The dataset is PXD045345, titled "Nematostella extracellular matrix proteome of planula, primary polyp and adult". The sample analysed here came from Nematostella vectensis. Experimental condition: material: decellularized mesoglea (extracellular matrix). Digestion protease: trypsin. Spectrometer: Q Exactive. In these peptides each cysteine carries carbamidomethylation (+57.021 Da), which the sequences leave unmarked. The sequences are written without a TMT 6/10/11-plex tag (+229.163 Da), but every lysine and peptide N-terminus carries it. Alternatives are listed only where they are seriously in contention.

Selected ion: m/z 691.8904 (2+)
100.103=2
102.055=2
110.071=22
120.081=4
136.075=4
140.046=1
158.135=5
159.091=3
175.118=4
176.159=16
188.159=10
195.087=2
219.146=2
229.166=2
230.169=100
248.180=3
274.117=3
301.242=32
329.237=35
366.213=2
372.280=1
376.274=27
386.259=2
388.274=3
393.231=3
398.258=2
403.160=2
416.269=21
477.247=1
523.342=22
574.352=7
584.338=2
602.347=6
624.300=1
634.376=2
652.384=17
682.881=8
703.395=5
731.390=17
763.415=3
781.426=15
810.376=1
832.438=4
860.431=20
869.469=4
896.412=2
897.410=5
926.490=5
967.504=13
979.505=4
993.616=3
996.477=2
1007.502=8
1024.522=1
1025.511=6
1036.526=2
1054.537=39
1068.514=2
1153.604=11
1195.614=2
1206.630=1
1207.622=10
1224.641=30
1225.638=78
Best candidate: VSWEEFK
Reliability: 99%
Modified residues: only the fixed ones | Explained intensity: 64% | Cleavages seen: 6 of 6 | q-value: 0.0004 | Precursor neutral mass: 1381.766 Da | Order taken from the database: none
Fragment annotation: 376.274 = y1 | 523.342 = y2 | 652.384 = y3 | 781.426 = y4 | 967.504 = y5 | 1054.537 = y6 | 329.237 = b1 | 416.269 = b2 | 602.347 = b3 | 731.390 = b4 | 860.431 = b5 | 1007.502 = b6 | 634.376 = y3-H2O | 763.415 = y4-H2O | 1036.526 = y6-H2O | 398.258 = b2-H2O | 584.338 = b3-H2O | 301.242 = a1 | 388.274 = a2 | 574.352 = a3 | 703.395 = a4 | 832.438 = a5 | 979.505 = a6 | 682.881 = precursor-H2O²⁺ | 274.117 = internal SW | 403.160 = internal SWE | 102.055 = imm E | 120.081 = imm F | 159.091 = imm W | 230.169 = whole tag